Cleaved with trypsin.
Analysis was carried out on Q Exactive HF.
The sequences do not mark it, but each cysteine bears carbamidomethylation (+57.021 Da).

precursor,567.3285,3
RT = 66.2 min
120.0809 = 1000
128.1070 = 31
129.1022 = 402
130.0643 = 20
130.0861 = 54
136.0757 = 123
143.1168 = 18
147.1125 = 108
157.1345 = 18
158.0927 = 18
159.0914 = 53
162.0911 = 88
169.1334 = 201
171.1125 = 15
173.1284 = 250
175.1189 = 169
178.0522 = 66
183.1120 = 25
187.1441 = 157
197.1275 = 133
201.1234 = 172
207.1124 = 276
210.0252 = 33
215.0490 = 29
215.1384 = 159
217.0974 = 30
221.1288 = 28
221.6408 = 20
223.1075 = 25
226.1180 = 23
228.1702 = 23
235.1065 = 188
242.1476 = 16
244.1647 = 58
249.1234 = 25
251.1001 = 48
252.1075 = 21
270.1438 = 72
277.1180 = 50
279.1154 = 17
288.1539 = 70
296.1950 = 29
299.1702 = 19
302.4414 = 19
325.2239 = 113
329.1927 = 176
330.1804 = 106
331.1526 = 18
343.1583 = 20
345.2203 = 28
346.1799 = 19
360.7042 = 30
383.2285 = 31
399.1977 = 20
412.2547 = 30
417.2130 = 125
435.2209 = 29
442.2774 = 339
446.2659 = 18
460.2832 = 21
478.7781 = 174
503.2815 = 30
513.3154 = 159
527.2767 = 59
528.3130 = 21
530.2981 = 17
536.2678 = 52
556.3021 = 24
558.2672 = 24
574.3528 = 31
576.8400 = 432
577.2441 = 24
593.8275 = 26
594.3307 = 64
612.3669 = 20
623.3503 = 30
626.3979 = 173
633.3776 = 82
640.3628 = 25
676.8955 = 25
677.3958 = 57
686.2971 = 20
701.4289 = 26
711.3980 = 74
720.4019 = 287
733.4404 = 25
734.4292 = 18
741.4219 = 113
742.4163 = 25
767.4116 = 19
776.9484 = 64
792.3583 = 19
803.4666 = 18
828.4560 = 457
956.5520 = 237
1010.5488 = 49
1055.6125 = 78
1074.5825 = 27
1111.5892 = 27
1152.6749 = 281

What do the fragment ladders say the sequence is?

The precursor's neutral mass is 1698.964 Da, given m/z 567.3285 and charge 3+.

y ladder (C-terminus first), start = water + proton (19.018):
y1 175.1189: +156.1011 = R
y3 345.2203: +170.1014 = a gap that could be A + V, or G + L/I
y4 442.2774: +97.0571 = P
y5 513.3154: +71.0380 = A
y6 626.3979: +113.0825 = L/I
y7 741.4219: +115.0240 = D
y8 828.4560: +87.0341 = S
y9 956.5520: +128.0960 = K
y10 1055.6125: +99.0605 = V
y11 1152.6749: +97.0624 = P
Subtract the last y ion from the whole peptide (MH+): 547.30 = a stretch of undetermined residues

We read the b series from the N-terminus, starting from a proton (1.007):
b2 235.1065: +234.0992 = a gap that could be A + Y, or F + S, or H + P
b4 435.2209: +200.1144 = a gap that could be L/I + S, or T + V
b? 1074.5825: +639.3616 = a stretch of undetermined residues

Across the two ladders, b 435.2209 to the complement of y 1152.6749: 113.08 = L/I

From these steps alone: [234.0992][200.1144]LPVKSDLAP[170.1014]R. Mass does not tell L from I, so L stands for either.

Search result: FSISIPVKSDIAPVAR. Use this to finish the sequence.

234.0992: FS, 234.100 by calculation
200.1144: IS, 200.116 by calculation
170.1014: VA, 170.106 by calculation
Peptide mass: 1698.967 Da (calculated).

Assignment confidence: 99%
Peak assignments: 120.0809 immonium F; 143.1168 VA-CO internal; 158.0927 y1-NH3; 169.1334 PV-CO internal; 171.1125 VA internal; 173.1284 SI-CO internal; 175.1189 y1; 183.1120 SI-H2O internal; 197.1275 PV internal; 201.1234 SI internal; 207.1124 a2; 217.0974 b2-H2O; 221.6408 y4 2+; 228.1702 VK internal; 235.1065 b2; 270.1438 SIS-H2O internal; 288.1539 SIS internal; 325.2239 PVK internal; 330.1804 b3-H2O; 345.2203 y3; 412.2547 PVKS internal; 417.2130 b4-H2O; 435.2209 b4; 442.2774 y4; 478.7781 y9 2+; 513.3154 y5; 528.3130 y10 2+; 530.2981 b5-H2O; 576.8400 y11 2+; 594.3307 b11 2+; 626.3979 y6; 633.3776 y12 2+; 640.3628 PVKSDI internal; 676.8955 y13 2+; 733.4404 y14 2+; 741.4219 y7; 776.9484 y15 2+; 828.4560 y8; 956.5520 y9; 1055.6125 y10; 1074.5825 b10; 1152.6749 y11